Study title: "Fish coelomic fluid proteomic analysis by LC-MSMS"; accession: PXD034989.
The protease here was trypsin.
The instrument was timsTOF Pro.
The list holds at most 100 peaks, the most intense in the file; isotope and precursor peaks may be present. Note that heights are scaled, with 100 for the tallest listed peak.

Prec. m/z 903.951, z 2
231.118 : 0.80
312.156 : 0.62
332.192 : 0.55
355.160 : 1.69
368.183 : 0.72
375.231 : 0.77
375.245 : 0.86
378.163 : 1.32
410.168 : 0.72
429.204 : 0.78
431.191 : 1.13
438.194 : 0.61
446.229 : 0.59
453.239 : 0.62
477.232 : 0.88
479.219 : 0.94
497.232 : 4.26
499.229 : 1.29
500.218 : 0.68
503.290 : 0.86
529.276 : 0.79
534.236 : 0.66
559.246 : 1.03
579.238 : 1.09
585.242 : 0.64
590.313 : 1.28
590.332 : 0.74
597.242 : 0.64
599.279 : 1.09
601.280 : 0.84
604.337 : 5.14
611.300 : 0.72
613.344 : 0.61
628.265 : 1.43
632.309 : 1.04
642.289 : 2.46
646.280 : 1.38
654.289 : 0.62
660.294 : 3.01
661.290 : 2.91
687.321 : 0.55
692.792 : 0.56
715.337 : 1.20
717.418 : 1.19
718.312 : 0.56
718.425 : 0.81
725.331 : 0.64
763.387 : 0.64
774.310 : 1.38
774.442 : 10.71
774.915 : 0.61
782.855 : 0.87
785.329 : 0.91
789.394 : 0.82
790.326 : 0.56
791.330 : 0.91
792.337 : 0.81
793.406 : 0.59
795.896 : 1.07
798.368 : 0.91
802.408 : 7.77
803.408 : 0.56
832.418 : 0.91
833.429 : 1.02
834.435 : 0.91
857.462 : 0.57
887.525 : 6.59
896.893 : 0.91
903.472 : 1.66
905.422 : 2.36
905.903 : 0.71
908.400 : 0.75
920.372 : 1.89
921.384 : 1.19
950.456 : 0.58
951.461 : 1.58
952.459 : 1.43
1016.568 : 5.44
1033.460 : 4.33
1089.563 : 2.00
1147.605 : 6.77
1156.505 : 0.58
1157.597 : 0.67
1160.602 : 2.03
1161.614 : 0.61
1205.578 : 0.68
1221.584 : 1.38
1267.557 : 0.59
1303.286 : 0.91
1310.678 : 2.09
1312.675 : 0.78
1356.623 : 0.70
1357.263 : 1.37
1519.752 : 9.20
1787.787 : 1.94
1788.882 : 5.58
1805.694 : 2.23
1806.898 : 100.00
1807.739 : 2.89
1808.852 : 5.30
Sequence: [Gln->pyro-Glu]-QKQEYMELGLTQTVR (very high, 99%)
PTMs: cyclisation to pyroglutamate on the N-terminus
Molecular formula: C78H127N21O26S
Bonds covered: 9 of 14
Ions assigned: 375.23 = y3, 431.19 = internal MELG, 479.22 = b4-H2O, 497.23 = b4, 503.29 = y4, 604.34 = y5, 642.29 = b5-H2O, 660.29 = b5, 717.42 = y6, 718.43 = y6 isotope, 774.31 = b6-NH3, 774.44 = y7, 791.33 = b6, 792.34 = b6 isotope, 887.53 = y8, 920.37 = b7, 1016.57 = y9, 1033.46 = b8, 1147.61 = y10, 1310.68 = y11, 1806.90 = precursor
Likely interfering peptide: NTAPDFASVAAAC[Carbamidomethyl]NVAVK, 2+, precursor 903.44. Ions: 646.28 = b6, 1089.56 = y11, 1160.60 = y12, 1519.75 = y15